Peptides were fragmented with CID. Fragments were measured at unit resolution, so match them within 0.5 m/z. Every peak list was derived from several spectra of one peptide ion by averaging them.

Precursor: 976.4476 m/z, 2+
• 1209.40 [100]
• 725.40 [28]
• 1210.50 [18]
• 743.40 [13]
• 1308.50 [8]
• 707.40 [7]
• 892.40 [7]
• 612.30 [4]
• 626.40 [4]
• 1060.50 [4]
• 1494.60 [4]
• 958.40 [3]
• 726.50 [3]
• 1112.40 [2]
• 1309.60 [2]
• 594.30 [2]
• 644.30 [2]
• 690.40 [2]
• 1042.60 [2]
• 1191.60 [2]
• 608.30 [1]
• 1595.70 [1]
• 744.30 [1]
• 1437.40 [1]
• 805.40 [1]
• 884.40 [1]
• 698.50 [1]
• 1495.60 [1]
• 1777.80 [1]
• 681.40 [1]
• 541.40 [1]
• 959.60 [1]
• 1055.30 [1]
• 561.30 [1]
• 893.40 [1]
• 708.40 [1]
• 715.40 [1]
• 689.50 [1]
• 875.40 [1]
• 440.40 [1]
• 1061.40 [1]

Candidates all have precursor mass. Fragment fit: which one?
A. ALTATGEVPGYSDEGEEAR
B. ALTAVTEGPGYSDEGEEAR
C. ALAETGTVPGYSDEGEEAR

ALTATGEVPGYSDEGEEAR, candidate A. b and y ions that find a matching peak: 16 for A, 13 for B and 13 for C.

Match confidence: 99%
Interpreted peaks: 626.40 [b7-H2O] | 644.30 [b7] | 725.40 [b8-H2O] | 726.50 [b8-H2O isotope] | 743.40 [b8] | 744.30 [b8 isotope] | 892.40 [y8] | 893.40 [y8 isotope] | 1060.50 [b11] | 1061.40 [b11 isotope] | 1112.40 [y10] | 1209.40 [y11] | 1210.50 [y11 isotope] | 1308.50 [y12] | 1309.60 [y12 isotope] | 1494.60 [y14] | 1495.60 [y14 isotope] | 1777.80 [b18]